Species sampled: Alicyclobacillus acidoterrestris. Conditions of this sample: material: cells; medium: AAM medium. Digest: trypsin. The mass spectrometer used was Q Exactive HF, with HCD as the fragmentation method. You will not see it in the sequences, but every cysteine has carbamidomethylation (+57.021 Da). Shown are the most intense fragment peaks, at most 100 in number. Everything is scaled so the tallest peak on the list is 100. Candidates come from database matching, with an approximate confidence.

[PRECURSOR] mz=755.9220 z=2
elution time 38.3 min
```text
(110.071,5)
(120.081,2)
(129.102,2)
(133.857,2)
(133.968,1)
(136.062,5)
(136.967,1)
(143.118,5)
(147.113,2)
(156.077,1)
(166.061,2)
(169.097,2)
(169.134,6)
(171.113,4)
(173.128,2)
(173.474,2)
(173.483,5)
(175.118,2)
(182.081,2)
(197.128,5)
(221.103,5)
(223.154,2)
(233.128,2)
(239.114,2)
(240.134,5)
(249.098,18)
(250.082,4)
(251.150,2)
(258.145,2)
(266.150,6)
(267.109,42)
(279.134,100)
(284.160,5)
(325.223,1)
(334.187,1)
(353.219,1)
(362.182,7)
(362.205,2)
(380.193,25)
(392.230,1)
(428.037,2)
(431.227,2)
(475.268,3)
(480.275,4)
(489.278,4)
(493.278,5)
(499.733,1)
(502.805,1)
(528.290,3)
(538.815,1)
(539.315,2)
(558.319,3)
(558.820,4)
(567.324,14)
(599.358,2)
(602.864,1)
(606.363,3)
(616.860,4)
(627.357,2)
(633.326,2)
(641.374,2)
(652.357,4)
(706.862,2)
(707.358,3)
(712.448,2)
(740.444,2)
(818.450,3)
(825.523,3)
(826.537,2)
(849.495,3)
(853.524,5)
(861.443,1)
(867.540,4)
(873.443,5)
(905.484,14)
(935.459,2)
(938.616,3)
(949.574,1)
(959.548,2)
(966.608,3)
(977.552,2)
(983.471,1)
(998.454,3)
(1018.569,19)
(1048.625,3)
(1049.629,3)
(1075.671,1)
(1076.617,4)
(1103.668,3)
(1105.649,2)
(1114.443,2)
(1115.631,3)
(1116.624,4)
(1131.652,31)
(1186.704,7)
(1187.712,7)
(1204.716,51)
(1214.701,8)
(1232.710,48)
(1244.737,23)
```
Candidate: EHILLSRQVGVPY
Conf.: 99%
Modified residues: none | Calculated mass: 1509.8304 Da | Precursor error: -0.6 ppm | Backbone bonds with an ion: 11 of 12 | From protein: Elongation factor Tu (tuf, T0D867) | Protein's organism: Alicyclobacillus acidoterrestris | Neutral mass: 1509.829 Da
Peaks accounted for: Imm-H = 110.07; VP-CO internal = 169.13; y1 = 182.08; VP internal = 197.13; HI-CO internal = 223.15; a2 = 239.11; b2-H2O = 249.10; HI internal = 251.15; b2 = 267.11; y2 = 279.13; VGVP internal = 353.22; b3-H2O = 362.18; b3 = 380.19; b4-H2O = 475.27; b8-H2O++ = 480.28; b8++ = 489.28; b4 = 493.28; b9++ = 538.82; b10-H2O++ = 558.32; b10-H2O++ iso1 = 558.82; b10++ = 567.32; b5 = 606.36; b11++ = 616.86; y7 = 818.45; b7 = 849.50; y8 = 905.48; b8-H2O = 959.55; b8 = 977.55; y9 = 1018.57; a9 = 1048.63; a9 iso1 = 1049.63; b9 = 1076.62; b10-H2O = 1115.63; b10-NH3 = 1116.62; y10 = 1131.65; a11 = 1204.72; b11-H2O = 1214.70; b11 = 1232.71; y11 = 1244.74